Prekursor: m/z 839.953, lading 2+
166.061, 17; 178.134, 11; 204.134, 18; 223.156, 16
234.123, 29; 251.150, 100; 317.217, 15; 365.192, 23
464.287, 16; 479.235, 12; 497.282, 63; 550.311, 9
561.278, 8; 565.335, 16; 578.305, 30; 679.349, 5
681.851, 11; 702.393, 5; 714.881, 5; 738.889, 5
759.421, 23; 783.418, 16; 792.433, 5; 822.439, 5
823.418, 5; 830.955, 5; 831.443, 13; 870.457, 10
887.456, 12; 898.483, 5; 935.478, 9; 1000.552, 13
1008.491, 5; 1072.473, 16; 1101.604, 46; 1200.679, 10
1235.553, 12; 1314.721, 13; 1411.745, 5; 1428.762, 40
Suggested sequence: LHNNVTLQGHTFIGK - 0.99
PTMs: none
Formula: C75H119N23O21
Theoretical neutral mass: 1677.8951 Da
Intensity explained: 73%
Protein: Acyl-[acyl-carrier-protein]--UDP-N-acetylglucosamine O-acyltransferase (lpxA, Q9ZJL7)
Protein positions: 40-54
Species: Helicobacter pylori
Observed mass: 1677.891 Da
Order taken from the database: G14-K15
Labelled peaks:
204.134  y2
317.217  y3
464.287  y4
565.335  y5
702.393  y6
759.421  y7
887.456  y8
1000.552  y9
1101.604  y10
1200.679  y11
1314.721  y12
1428.762  y13
714.881  y13²⁺
783.418  y14²⁺
251.150  b2
365.192  b3
479.235  b4
578.305  b5
679.349  b6
792.433  b7
681.851  b12²⁺
870.457  y8-NH3
1411.745  y13-NH3
561.278  b5-NH3
223.156  a2
550.311  a5
830.955  precursor-H2O²⁺
831.443  precursor-NH3²⁺

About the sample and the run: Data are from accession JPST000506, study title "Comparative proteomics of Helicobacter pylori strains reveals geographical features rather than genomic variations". Recorded for this sample: organism: Helicobacter pylori. The peptides come from proteins digested with trypsin.